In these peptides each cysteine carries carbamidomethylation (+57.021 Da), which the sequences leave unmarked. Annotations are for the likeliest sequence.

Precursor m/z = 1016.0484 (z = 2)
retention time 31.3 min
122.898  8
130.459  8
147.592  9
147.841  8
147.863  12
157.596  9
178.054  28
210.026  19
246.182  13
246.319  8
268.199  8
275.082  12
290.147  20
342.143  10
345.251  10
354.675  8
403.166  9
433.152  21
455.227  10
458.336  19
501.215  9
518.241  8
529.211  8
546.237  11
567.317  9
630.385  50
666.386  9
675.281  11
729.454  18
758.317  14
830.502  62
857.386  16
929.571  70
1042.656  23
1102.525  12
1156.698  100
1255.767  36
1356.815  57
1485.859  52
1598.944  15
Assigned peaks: y2 at 246.18 | y3 at 345.25 | y4 at 458.34 | y6 at 630.39 | y7 at 729.45 | y8 at 830.50 | y9 at 929.57 | y10 at 1042.66 | y11 at 1156.70 | y12 at 1255.77 | y13 at 1356.82 | y14 at 1485.86 | y15 at 1598.94 | b4 at 433.15 | b5 at 546.24 | b6 at 675.28 | b10 at 1102.53 | b5-17 at 529.21 | b7-18 at 758.32 | b8-18 at 857.39 | a5 at 518.24 | int. NC at 275.08 | int. CLE at 403.17
Top hit: ASNCLETVNIVTVGDLVVK
P(correct): 0.90
Lower-ranked matches: none close
Mods: only the fixed ones | Molecular formula: C87H151N23O30S | Monoisotopic mass: 2030.0718 Da | Explained intensity: 77% | Protein: DNA-directed RNA polymerase subunit alpha (rpoA, Q1Q168) | Species: Kuenenia stuttgartiensis | Measured neutral mass: 2030.082 Da | Residues whose order the peaks leave open: A1-C4, G14-D15, V18-K19

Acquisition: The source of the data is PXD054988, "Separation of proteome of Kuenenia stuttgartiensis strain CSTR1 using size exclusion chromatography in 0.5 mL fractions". Source species: Candidatus Kuenenia stuttgartensis. Recorded for this sample: run type: fraction series; strain: CSTR1; material: cell extract; extract: size exclusion fraction F4 (0.5 mL); fraction: F4. Peptides were produced with trypsin as the protease. The fragmentation method was HCD, and the measurements were made on Orbitrap Fusion.